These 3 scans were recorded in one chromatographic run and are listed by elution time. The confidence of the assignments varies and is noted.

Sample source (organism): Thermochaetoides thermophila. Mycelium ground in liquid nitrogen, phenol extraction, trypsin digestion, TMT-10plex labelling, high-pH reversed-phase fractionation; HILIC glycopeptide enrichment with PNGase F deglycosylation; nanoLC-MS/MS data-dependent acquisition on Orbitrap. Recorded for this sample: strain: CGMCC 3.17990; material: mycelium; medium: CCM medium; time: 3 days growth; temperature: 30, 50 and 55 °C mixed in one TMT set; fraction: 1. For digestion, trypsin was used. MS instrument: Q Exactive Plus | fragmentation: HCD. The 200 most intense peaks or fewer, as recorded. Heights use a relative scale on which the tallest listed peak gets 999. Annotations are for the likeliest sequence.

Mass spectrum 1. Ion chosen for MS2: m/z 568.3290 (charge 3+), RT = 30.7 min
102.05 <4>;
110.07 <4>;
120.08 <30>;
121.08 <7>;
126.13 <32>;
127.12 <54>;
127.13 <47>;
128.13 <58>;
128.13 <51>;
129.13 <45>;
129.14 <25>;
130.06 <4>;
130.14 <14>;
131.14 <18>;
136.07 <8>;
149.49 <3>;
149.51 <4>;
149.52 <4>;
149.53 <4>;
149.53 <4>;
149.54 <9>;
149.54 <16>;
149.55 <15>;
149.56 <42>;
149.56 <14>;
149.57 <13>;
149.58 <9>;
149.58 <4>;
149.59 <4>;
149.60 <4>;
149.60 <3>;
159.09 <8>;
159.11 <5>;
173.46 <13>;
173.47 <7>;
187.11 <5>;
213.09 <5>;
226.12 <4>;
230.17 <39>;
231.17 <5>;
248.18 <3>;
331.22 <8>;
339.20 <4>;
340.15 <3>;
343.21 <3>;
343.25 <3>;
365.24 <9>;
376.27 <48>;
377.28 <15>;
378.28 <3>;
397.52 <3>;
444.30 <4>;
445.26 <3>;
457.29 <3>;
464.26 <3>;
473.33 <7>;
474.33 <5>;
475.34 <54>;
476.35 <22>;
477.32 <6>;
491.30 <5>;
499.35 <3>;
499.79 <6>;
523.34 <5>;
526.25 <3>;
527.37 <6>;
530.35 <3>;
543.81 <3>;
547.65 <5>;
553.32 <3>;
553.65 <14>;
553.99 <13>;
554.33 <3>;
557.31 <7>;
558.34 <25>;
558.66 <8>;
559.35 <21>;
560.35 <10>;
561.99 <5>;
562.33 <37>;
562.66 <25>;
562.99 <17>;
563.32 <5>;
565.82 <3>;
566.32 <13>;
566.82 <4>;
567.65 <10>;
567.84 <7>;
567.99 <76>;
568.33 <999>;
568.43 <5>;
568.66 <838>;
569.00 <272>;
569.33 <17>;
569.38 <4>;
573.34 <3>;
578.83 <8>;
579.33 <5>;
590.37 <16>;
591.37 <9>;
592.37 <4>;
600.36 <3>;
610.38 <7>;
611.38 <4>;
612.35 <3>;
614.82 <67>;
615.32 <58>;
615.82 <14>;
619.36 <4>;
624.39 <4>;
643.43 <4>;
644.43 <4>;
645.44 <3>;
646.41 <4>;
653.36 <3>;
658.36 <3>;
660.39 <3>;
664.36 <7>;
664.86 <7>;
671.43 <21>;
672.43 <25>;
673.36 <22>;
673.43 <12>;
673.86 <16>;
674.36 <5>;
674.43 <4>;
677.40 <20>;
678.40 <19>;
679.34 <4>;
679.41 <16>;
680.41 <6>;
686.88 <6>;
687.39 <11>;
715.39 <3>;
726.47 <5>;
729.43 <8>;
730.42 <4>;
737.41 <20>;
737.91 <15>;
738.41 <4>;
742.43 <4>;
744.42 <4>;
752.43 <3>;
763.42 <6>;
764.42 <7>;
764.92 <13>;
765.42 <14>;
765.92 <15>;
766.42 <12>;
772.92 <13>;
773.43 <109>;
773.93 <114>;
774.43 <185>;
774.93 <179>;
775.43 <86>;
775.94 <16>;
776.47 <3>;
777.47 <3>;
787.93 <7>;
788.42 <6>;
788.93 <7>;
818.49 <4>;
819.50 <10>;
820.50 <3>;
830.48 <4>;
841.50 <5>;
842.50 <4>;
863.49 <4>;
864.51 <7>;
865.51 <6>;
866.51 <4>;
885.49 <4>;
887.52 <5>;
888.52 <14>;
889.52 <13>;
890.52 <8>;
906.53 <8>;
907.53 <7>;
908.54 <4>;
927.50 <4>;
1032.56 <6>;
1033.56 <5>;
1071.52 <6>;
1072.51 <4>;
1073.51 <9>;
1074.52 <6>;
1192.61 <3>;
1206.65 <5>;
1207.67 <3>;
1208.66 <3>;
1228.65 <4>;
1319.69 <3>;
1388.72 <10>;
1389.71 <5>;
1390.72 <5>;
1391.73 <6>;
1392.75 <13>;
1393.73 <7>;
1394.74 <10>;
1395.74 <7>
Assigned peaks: no ion series assigned
Likeliest peptide: no reliable match
Measured neutral mass: 1701.965 Da

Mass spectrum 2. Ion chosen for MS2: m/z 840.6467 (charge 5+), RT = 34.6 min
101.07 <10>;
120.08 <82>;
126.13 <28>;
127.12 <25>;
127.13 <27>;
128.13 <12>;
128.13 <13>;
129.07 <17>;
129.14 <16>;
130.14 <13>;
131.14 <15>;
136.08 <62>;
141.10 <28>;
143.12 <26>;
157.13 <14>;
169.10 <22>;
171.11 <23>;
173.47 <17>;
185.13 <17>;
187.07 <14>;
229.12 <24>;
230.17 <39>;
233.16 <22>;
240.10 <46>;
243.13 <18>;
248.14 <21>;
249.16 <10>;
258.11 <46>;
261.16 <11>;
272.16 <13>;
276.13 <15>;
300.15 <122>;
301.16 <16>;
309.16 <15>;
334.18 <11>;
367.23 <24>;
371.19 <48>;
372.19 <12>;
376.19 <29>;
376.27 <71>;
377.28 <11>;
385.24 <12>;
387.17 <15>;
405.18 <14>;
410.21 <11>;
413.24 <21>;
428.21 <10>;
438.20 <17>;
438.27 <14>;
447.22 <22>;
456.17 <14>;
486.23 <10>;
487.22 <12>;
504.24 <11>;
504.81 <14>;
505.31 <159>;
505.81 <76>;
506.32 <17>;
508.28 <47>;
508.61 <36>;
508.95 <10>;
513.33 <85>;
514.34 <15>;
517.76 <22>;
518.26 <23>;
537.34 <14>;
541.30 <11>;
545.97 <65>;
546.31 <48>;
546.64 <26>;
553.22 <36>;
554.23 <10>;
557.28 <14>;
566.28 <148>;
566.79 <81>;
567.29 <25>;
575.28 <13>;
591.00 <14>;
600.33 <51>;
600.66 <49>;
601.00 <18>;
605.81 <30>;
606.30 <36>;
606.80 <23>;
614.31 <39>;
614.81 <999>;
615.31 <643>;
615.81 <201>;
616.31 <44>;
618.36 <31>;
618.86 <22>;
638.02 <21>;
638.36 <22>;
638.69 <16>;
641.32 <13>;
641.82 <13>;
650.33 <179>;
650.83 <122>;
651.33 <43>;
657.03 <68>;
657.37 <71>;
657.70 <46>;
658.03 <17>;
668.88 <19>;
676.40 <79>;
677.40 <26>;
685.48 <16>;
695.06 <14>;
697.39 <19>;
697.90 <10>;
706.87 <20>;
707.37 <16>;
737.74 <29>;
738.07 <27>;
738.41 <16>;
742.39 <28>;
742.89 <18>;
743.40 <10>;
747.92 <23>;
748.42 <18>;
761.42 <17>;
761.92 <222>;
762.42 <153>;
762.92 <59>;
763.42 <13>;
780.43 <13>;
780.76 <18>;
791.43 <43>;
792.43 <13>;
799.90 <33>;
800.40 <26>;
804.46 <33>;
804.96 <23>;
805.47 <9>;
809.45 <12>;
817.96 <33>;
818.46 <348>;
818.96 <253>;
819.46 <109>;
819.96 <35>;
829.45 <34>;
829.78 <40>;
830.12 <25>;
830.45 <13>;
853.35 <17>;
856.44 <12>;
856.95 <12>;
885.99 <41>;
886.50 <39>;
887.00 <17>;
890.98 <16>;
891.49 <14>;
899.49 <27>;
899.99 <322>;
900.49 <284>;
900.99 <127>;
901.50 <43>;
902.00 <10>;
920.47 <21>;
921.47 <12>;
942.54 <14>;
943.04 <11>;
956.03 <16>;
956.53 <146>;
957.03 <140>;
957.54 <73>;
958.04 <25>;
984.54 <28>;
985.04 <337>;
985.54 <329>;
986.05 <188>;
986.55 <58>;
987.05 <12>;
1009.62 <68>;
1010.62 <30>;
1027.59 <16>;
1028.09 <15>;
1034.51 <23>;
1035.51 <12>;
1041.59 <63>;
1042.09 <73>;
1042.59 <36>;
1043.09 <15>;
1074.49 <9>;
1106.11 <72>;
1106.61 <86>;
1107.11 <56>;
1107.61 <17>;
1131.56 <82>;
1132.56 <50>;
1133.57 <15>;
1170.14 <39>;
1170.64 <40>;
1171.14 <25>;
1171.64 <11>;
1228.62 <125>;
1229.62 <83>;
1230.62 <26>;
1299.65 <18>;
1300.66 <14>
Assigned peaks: y8²⁺ at 614.81 | y8²⁺ 13C at 615.31 | b11²⁺ at 818.46 | b14²⁺ at 985.04 | b14²⁺ 13C at 985.54 | b12²⁺ at 899.99 | b12²⁺ 13C at 900.49 | b11²⁺ 13C at 818.96 | b10²⁺ at 761.92 | y8²⁺ 13C2 at 615.81 | b14²⁺ 13C2 at 986.05 | y9²⁺ at 650.33 | b5²⁺ at 505.31 | b10²⁺ 13C at 762.42 | y7²⁺ at 566.28 | b13²⁺ at 956.53 | b13²⁺ 13C at 957.03 | b12²⁺ 13C2 at 900.99 | y8 at 1228.62 | internal GEL at 300.15 | y9²⁺ 13C at 650.83 | b11²⁺ 13C2 at 819.46 | b16²⁺ 13C at 1106.61 | y2 at 513.33 | y8 13C at 1229.62 | F immonium at 120.08 | y7 at 1131.56 | y7²⁺ 13C at 566.79 | y3 at 676.40 | b5²⁺ 13C at 505.81 | b15²⁺ 13C at 1042.09 | b13²⁺ 13C2 at 957.54 | b16²⁺ at 1106.11 | y1 at 376.27 | b14³⁺ 13C at 657.37 | b5 at 1009.62 | b14³⁺ at 657.03 | b11³⁺ at 545.97 | b15²⁺ at 1041.59 | Y immonium at 136.08 | b10²⁺ 13C2 at 762.92 | b14²⁺ 13C3 at 986.55 | b16²⁺ 13C2 at 1107.11 | b12³⁺ at 600.33 | y7 13C at 1132.56 | b12³⁺ 13C at 600.66 | internal IEQ at 371.19 | b11³⁺ 13C at 546.31 | b10³⁺ at 508.28 | internal EQ at 258.11 | internal EQ-H2O at 240.10 | b14³⁺ 13C2 at 657.70 | y8²⁺ 13C3 at 616.31 | y9²⁺ 13C2 at 651.33 | y4 at 791.43 | b12²⁺ 13C3 at 901.50 | b17²⁺ 13C at 1170.64 | b18³⁺ 13C at 829.78 | intact tag at 230.17 | b17²⁺ at 1170.14 | internal PPNED at 553.22 | y8-NH3²⁺ at 606.30 | b15²⁺ 13C2 at 1042.59 | b10³⁺ 13C at 508.61 | b11²⁺ 13C3 at 819.96 | b18³⁺ at 829.45 | y12²⁺ at 799.90 | b7²⁺ at 618.36 | y8-H2O²⁺ at 605.81 | b5 13C at 1010.62 | b16³⁺ at 737.74 | internal FID at 376.19 | internal AP-CO at 141.10 | y11²⁺ at 742.39 | reporter ion at 126.13 | b16³⁺ 13C at 738.07 | reporter ion at 127.13 | internal AV-CO at 143.12 | b11³⁺ 13C2 at 546.64 | y12²⁺ 13C at 800.40 | y8 13C2 at 1230.62 | y3 13C at 677.40 | y7²⁺ 13C2 at 567.29 | b18³⁺ 13C2 at 830.12 | b17²⁺ 13C2 at 1171.14 | reporter ion at 127.12 | b13²⁺ 13C3 at 958.04 | b1 at 367.23 | internal ID at 229.12 | y6 at 1034.51 | y8-NH3²⁺ 13C at 606.80 | internal AV at 171.11 | internal IEQF at 518.26 | internal FI-CO at 233.16 | y6²⁺ at 517.76 | b7²⁺ 13C at 618.86 | internal AP at 169.10 | internal FIDA at 447.22 | b13³⁺ 13C at 638.36 | y5 at 920.47 | internal LGIE at 413.24 | b13³⁺ at 638.02 | internal QF-CO at 248.14 | y10²⁺ at 706.87 | b8²⁺ at 668.88 | b9²⁺ at 697.39 | y9 at 1299.65 | b12³⁺ 13C2 at 601.00 | internal EL at 243.13 | b17³⁺ 13C at 780.76 | y11²⁺ 13C at 742.89 | b16²⁺ 13C3 at 1107.61 | internal PPNE at 438.20 | internal AI at 185.13 | b14³⁺ 13C3 at 658.03 | b5²⁺ 13C2 at 506.32 | b16³⁺ 13C2 at 738.41 | y10²⁺ 13C at 707.37 | b12-H2O²⁺ at 890.98 | internal GEL 13C at 301.16 | reporter ion at 129.14 | b13³⁺ 13C2 at 638.69 | y2 13C at 514.34 | internal QF at 276.13 | b15²⁺ 13C3 at 1043.09 | internal EQF-H2O at 387.17 | internal PPN at 309.16 | reporter ion at 131.14 | y7 13C2 at 1133.57 | b2 at 438.27 | y9 13C at 1300.66 | internal AI-CO at 157.13 | internal EQF at 405.18 | b3 at 537.34 | b12-H2O²⁺ 13C at 891.49 | internal PNED at 456.17 | internal GE at 187.07 | y7-H2O²⁺ at 557.28 | b10²⁺ 13C3 at 763.42 | b17³⁺ at 780.43 | reporter ion at 128.13 | reporter ion at 130.14 | b18³⁺ 13C3 at 830.45 | y9-H2O²⁺ at 641.32 | y4 13C at 792.43 | y9-H2O²⁺ 13C at 641.82 | b11-H2O²⁺ at 809.45 | y13²⁺ 13C at 856.95 | y13²⁺ at 856.44 | y5 13C at 921.47 | internal IEQ 13C at 372.19 | y6 13C at 1035.51 | reporter ion at 128.13 | internal YLG at 334.18 | internal FI at 261.16 | y1 13C at 377.28 | b17²⁺ 13C3 at 1171.64 | internal QFID at 504.24 | b9²⁺ 13C at 697.90 | internal GIEQ at 428.21 | internal PPNED 13C at 554.23 | Q immonium at 101.07 | b10³⁺ 13C2 at 508.95
Likeliest peptide: (+229.16)-HAVK(+229.16)DPETGELYLGIEQFIDAIAPPNEDYHK(+229.16) selected as M+2
P(correct): 99%
Other candidates: none in contention
From protein: Mitochondrial aspartate-glutamate transporter AGC1 (CTHT_0052990, G0SDU1)
Measured neutral mass: 4198.197 Da (M+2 peak)

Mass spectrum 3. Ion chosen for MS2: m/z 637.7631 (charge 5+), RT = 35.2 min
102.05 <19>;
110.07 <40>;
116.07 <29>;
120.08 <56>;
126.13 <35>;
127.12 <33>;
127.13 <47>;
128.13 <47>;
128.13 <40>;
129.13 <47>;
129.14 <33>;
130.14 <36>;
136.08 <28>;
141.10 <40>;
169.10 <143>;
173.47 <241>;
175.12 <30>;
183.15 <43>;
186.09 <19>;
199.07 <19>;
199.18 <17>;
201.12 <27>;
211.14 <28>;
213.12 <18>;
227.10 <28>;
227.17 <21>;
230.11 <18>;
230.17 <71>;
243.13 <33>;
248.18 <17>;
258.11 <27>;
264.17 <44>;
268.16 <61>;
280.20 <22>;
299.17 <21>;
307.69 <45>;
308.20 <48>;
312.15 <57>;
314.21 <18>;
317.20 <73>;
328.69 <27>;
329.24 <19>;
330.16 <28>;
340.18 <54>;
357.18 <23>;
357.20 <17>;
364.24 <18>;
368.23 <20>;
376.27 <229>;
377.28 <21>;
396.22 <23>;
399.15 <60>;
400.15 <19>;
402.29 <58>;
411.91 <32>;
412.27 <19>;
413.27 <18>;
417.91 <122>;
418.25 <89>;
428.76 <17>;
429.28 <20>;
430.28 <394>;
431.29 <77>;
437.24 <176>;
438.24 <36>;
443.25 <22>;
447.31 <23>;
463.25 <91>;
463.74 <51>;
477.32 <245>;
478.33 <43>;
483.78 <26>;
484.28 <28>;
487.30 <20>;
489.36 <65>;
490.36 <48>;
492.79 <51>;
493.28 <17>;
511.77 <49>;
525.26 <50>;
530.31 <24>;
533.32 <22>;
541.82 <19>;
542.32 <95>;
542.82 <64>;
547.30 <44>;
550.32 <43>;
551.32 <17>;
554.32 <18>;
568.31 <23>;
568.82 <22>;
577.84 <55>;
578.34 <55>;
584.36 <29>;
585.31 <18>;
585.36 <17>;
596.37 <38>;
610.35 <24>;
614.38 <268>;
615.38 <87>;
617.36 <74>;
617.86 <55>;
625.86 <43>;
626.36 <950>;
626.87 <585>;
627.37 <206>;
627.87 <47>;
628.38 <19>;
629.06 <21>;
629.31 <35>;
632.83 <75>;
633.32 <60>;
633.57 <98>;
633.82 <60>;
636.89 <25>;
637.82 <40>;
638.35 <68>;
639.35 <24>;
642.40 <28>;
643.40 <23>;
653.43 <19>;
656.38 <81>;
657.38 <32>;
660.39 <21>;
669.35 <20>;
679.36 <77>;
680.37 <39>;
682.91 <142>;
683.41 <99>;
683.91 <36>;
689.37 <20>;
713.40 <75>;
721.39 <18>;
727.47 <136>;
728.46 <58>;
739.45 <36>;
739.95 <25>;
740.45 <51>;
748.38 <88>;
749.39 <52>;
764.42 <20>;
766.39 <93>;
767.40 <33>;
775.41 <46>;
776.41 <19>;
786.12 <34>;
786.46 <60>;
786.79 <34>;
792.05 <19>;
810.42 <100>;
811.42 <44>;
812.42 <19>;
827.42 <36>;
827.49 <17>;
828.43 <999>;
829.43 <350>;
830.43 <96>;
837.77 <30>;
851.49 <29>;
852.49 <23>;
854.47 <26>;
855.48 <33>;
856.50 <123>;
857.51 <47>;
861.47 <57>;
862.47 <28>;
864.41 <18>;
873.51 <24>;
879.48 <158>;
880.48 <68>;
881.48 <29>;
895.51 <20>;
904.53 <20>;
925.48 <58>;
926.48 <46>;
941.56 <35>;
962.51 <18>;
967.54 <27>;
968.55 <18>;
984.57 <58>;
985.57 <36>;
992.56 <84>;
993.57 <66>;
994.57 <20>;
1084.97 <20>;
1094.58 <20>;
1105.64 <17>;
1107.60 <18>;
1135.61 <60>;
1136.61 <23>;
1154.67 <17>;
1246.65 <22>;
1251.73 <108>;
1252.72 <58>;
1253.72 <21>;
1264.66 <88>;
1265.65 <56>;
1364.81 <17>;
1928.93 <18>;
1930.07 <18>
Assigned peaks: b6 at 828.43 | y9²⁺ at 626.36 | y9²⁺ 13C at 626.87 | b2 at 430.28 | b6 13C at 829.43 | y3 at 614.38 | y2 at 477.32 | y1 at 376.27 | y9²⁺ 13C2 at 627.37 | internal PPIE at 437.24 | internal PA at 169.10 | y10²⁺ at 682.91 | y4 at 727.47 | y5 at 856.50 | y9³⁺ at 417.91 | y9 at 1251.73 | b6-H2O at 810.42 | y10²⁺ 13C at 683.41 | b6 13C2 at 830.43 | y7²⁺ at 542.32 | y9³⁺ 13C at 418.25 | b10 at 1264.66 | y3 13C at 615.38 | b4 at 656.38 | internal PPIEIE at 679.36 | b2 13C at 431.29 | b5 at 713.40 | y9-H2O²⁺ at 617.36 | b1 at 317.20 | intact tag at 230.17 | internal PAVQEL at 638.35 | y7²⁺ 13C at 542.82 | internal PAV at 268.16 | b9 at 1135.61 | y19³⁺ 13C at 786.46 | internal PEGD at 399.15 | b7 at 925.48 | y6 at 984.57 | a2 at 402.29 | y4 13C at 728.46 | y9 13C at 1252.72 | internal IES-H2O at 312.15 | b10 13C at 1265.65 | y9-H2O²⁺ 13C at 617.86 | y8²⁺ at 577.84 | y8²⁺ 13C at 578.34 | internal LPE at 340.18 | y6²⁺ at 492.79 | internal PAVQE at 525.26 | internal PPI at 308.20 | y9²⁺ 13C3 at 627.87 | reporter ion at 129.13 | reporter ion at 128.13 | reporter ion at 127.13 | y5 13C at 857.51 | b7 13C at 926.48 | y3²⁺ at 307.69 | b6-H2O 13C at 811.42 | internal LP-CO at 183.15 | y2 13C at 478.33 | internal PPIEI at 550.32 | H immonium at 110.07 | internal PA-CO at 141.10 | reporter ion at 128.13 | internal PPIEIE 13C at 680.37 | y3-H2O at 596.37 | y6 13C at 985.57 | y11²⁺ at 739.45 | reporter ion at 130.14 | internal PPIE 13C at 438.24 | y10²⁺ 13C2 at 683.91 | reporter ion at 126.13 | y19³⁺ 13C2 at 786.79 | y19³⁺ at 786.12 | internal IE at 243.13 | reporter ion at 127.12 | reporter ion at 129.14 | b4 13C at 657.38 | internal PE at 227.10 | internal LP at 211.14 | y6-NH3²⁺ at 484.28 | internal IES at 330.16 | internal QE at 258.11 | y6-NH3 at 967.54 | internal SL at 201.12 | y6-H2O²⁺ at 483.78 | y11²⁺ 13C at 739.95 | internal PAVQEL 13C at 639.35 | b9 13C at 1136.61 | internal VQE at 357.18 | internal PAVQ at 396.22 | y7-H2O²⁺ at 533.32 | internal IESL at 443.25 | b10-H2O at 1246.65 | y9 13C2 at 1253.72 | internal AVQ at 299.17 | y1 13C at 377.28 | internal LI at 227.17 | y14-NH3²⁺ at 895.51 | internal PIEIES at 669.35 | b6-H2O 13C2 at 812.42 | E immonium at 102.05 | b2-H2O at 412.27 | internal PEGD 13C at 400.15 | internal QE-CO at 230.11 | internal SLI at 314.21 | y6-NH3 13C at 968.55 | y4²⁺ at 364.24 | y8 at 1154.67 | internal PPIEI 13C at 551.32 | y6²⁺ 13C at 493.28 | y5²⁺ at 428.76 | y10 at 1364.81 | internal LI-CO at 199.18
Likeliest peptide: (+229.16)-SLPEGDPPIEIESLIIPAVQELHTK(+229.16) selected as M+1
P(correct): 99%
Other candidates: none in contention
From protein: Phosphopantothenate-cysteine ligase-like protein (CTHT_0012610, G0S176)
Measured neutral mass: 3183.779 Da (M+1 peak)